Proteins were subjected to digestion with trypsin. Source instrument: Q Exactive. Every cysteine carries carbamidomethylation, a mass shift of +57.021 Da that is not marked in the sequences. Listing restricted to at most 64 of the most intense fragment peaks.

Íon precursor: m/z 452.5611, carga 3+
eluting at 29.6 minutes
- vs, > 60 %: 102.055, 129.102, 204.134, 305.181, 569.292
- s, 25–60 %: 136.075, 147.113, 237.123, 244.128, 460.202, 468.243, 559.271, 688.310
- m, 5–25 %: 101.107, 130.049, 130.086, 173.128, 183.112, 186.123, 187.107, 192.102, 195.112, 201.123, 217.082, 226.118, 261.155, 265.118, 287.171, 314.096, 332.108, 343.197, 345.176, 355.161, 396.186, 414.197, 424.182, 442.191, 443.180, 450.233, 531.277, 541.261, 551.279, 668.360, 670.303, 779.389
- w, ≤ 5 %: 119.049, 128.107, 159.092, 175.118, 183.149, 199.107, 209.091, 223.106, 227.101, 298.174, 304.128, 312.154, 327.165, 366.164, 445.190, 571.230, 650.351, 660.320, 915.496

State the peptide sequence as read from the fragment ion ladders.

The precursor is at m/z 452.5611, its charge is 3+, and its neutral mass is 1354.661 Da.

y ladder, read from the C-terminal end, beginning with water plus a proton (19.018):
y1 147.113: +128.095 = K
y2 204.134: +57.021 = G
y3 305.181: +101.047 = T
y4 468.243: +163.062 = Y
y5 569.292: +101.049 = T
y6 668.360: +99.068 = V
Last y ion to whole peptide (MH+): 687.31 = unidentified residues

Take a proton (1.007) as the start and read the b series from the N-terminus:
b2 244.128: +243.121 = a gap (could be D + K, or G + W, or R + S, in either order)
b3 345.176: +101.048 = T
b4 460.202: +115.026 = D
b5 559.271: +99.069 = V
b6 688.310: +129.039 = E

So far the sequence reads {243.121}TDVEVTYTGK, with masses in place of the unread parts.

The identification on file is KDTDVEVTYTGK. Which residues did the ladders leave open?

Gap 243.121 -> KD (243.122)
Calculated mass 1354.662 Da; observed 1354.661 Da.

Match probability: 99%
Matched peaks: 147.113 [y_1], 204.134 [y_2], 305.181 [y_3], 468.243 [y_4], 569.292 [y_5], 668.360 [y_6], 244.128 [b_2], 345.176 [b_3], 460.202 [b_4], 559.271 [b_5], 688.310 [b_6], 129.102 [y_1-H2O], 130.086 [y_1-NH3], 186.123 [y_2-H2O], 187.107 [y_2-NH3], 287.171 [y_3-H2O], 450.233 [y_4-H2O], 551.279 [y_5-H2O], 650.351 [y_6-H2O], 779.389 [y_7-H2O], 226.118 [b_2-H2O], 227.101 [b_2-NH3], 327.165 [b_3-H2O], 442.191 [b_4-H2O], 443.180 [b_4-NH3], 541.261 [b_5-H2O], 670.303 [b_6-H2O], 101.107 [a_1], 531.277 [a_5], 660.320 [a_6], 173.128 [internal-VT-CO], 183.112 [internal-VT-H2O], 201.123 [internal-VT], 217.082 [internal-DT], 237.123 [internal-TY-CO], 265.118 [internal-TY], 314.096 [internal-DTD-H2O], 332.108 [internal-DTD], 366.164 [internal-TYT], 445.190 [internal-TDVE], 102.055 [Imm-E], 136.075 [Imm-Y]